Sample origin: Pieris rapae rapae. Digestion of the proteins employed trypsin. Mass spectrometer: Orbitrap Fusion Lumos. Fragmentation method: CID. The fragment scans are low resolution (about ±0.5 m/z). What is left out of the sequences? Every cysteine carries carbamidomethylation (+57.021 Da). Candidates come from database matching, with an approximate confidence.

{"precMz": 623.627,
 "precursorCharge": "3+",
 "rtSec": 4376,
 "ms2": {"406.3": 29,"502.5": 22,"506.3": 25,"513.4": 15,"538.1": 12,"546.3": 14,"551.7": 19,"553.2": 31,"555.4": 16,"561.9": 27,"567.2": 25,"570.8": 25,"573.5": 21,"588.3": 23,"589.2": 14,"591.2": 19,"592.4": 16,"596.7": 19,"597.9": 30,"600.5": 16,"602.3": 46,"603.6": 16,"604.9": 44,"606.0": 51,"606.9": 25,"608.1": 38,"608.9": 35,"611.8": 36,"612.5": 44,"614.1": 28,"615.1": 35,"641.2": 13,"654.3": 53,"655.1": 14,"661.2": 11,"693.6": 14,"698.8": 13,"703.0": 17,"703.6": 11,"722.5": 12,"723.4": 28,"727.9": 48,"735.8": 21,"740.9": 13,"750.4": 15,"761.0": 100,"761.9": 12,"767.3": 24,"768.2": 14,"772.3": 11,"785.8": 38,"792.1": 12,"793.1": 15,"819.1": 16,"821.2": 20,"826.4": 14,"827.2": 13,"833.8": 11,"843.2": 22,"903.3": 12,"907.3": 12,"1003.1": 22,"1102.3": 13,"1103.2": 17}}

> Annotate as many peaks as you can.
  406.3 y4
  553.2 y5 +F
  654.3 y6 +T
  767.3 y7 +L
  772.3 b8
  843.2 b9 +A
  1102.3 b11 +CV
  551.7 b11++
  608.1 b12++ +L
  826.4 b16++
  655.1 y6 13C
  768.2 y7 13C

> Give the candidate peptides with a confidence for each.
1) VDAQDDGAACVLTFTSAK (99%)

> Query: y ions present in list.
y4, y5, y6 and y7.

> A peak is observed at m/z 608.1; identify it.
m/z 608.1 = b12++; the first 12 residues (VDAQDDGAACVL), charge 2+.